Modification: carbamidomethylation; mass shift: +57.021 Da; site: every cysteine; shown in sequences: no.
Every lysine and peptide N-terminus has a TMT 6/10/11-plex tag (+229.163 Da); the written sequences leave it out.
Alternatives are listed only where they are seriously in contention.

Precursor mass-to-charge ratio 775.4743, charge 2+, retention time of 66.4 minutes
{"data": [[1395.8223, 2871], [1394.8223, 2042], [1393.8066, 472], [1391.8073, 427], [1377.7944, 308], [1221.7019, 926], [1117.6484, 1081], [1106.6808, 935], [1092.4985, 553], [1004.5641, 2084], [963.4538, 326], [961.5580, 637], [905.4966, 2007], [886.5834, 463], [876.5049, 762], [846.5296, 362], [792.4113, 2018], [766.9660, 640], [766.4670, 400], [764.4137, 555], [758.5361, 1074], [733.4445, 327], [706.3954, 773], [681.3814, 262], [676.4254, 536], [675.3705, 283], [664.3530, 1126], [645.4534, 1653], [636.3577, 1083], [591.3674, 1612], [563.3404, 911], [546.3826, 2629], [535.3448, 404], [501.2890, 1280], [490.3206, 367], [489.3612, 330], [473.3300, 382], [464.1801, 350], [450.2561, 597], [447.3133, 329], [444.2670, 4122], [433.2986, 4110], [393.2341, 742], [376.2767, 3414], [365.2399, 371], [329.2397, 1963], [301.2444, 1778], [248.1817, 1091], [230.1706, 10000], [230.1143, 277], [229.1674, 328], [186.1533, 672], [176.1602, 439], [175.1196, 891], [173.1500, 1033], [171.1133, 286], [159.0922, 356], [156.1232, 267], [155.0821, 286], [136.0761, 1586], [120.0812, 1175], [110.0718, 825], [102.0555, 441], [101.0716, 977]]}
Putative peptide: VDGYQLVIGK - 99%
Calculated monoisotopic mass: 1548.9281 Da
Mass error: +3.8 ppm
Explained intensity: 65%
Cleavages seen: 9 of 9
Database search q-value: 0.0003
Measured neutral mass: 1548.934 Da
Order taken from the database: none
Fragment matches:
101.0716  imm. Q
136.0761  imm. Y
171.1133  int. IG
230.1706  intact tag
301.2444  a1
329.2397  b1
376.2767  y1
433.2986  y2
444.2670  b2
464.1801  int. DGYQ
501.2890  b3
546.3826  y3
636.3577  a4
645.4534  y4
664.3530  b4
758.5361  y5
764.4137  a5
766.4670  parent-H2O(2+)
766.9660  parent-NH3(2+)
792.4113  b5
905.4966  b6
1004.5641  b7
1106.6808  y8
1117.6484  b8
1221.7019  y9

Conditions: Proteins were digested with trypsin. Mass spectrometer Q Exactive, fragmentation HCD.